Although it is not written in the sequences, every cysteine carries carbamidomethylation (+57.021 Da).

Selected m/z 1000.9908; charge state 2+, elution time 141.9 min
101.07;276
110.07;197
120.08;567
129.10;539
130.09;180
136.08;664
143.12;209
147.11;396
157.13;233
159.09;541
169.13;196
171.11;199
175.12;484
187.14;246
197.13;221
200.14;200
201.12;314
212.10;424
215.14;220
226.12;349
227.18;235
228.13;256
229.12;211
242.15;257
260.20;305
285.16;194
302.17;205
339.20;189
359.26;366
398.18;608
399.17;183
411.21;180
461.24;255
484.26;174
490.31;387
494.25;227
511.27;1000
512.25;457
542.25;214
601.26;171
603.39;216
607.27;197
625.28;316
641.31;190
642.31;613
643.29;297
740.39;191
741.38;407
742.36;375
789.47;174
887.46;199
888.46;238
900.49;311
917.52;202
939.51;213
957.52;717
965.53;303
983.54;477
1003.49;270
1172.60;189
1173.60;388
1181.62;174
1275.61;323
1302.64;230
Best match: NLQQEIS[Formyl]DLTEQIAEGGK - unlikely; or NLQQEISDLT[Formyl]EQIAEGGK - unlikely; or NLQQEISDLTEQIAEGGK[Formyl] - unlikely
The doubt is over which residue is modified.
Explained peaks (best match):
147.11,y1
461.24,y5
1275.61,y12
228.13,b2
484.26,b4
129.10,y1-H2O
130.09,y1-NH3
200.14,a2
101.07,Imm-Q

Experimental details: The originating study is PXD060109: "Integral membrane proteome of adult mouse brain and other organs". Species sampled: Mus musculus. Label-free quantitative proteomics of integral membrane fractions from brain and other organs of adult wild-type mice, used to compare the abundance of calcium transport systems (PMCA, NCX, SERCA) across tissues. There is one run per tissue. Sample details: genotype: wild type; material: skeletal muscle; extract: integral membrane fraction (carbonate-extracted); time: adult. Digestion protease: trypsin.